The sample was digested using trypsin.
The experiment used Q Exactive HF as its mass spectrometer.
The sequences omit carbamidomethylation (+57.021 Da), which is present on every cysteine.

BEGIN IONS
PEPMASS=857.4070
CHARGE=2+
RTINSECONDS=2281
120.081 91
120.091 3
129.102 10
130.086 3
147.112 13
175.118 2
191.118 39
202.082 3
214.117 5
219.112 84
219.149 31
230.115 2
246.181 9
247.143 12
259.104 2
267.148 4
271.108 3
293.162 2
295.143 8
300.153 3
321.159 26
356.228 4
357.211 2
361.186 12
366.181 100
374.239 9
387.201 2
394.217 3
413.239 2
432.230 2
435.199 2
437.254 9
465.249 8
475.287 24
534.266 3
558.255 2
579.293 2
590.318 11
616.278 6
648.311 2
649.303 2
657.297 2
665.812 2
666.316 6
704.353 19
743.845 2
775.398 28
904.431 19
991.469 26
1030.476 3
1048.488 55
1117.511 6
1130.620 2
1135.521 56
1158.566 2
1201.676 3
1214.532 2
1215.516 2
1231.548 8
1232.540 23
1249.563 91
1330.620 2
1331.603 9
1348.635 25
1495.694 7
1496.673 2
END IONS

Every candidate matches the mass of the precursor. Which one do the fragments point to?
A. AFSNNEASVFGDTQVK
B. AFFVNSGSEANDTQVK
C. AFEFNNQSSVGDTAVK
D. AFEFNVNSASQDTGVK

AFFVNSGSEANDTQVK, choice B. Matched ions (b and y): 7 for A, 18 for B, 6 for C and 4 for D.

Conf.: very high, 99%
Peaks accounted for: 147.112 -> y1; 246.181 -> y2; 374.239 -> y3; 475.287 -> y4; 590.318 -> y5; 704.353 -> y6; 775.398 -> y7; 904.431 -> y8; 991.469 -> y9; 1048.488 -> y10; 1135.521 -> y11; 1249.563 -> y12; 1348.635 -> y13; 1495.694 -> y14; 219.112 -> b2; 366.181 -> b3; 465.249 -> b4; 579.293 -> b5; 129.102 -> y1-H2O; 130.086 -> y1-NH3; 356.228 -> y3-H2O; 357.211 -> y3-NH3; 1030.476 -> y10-H2O; 1117.511 -> y11-H2O; 1231.548 -> y12-H2O; 1232.540 -> y12-NH3; 616.278 -> y12-H2O²⁺; 1330.620 -> y13-H2O; 1331.603 -> y13-NH3; 665.812 -> y13-H2O²⁺; 648.311 -> b6-H2O; 649.303 -> b6-NH3; 191.118 -> a2; 437.254 -> a4; 202.082 -> NS internal; 214.117 -> VN internal; 219.149 -> FV-CO internal; 230.115 -> TQ internal; 247.143 -> FV internal; 259.104 -> NSG internal; 267.148 -> FF-CO internal; 295.143 -> FF internal; 361.186 -> FVN internal; 120.081 -> imm. F